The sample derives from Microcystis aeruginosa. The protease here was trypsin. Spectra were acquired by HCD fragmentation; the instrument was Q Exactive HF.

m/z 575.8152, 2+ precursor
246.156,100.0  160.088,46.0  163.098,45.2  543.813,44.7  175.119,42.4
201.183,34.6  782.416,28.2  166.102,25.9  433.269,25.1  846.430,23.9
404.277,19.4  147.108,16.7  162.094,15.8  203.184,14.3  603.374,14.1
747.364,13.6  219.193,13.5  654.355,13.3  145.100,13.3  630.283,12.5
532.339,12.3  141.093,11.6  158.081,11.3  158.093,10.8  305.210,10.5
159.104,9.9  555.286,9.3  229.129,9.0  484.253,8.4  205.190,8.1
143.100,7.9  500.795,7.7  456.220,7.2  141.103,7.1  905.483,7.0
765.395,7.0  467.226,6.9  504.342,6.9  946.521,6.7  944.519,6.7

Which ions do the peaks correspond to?
175.119 y1, 433.269 b1, 532.339 b2, 603.374 b3, 158.093 y1-NH3, 484.253 y4-CH4SO, 555.286 y5-CH4SO, 654.355 y6-CH4SO, 504.342 a2, 543.813 precursor-CH4SO²⁺, 305.210 whole tag

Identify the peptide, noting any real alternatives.
[iTRAQ8plex]-QVAPM[Oxidation]ER
Confidence: probable

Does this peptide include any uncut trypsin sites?
Zero missed sites.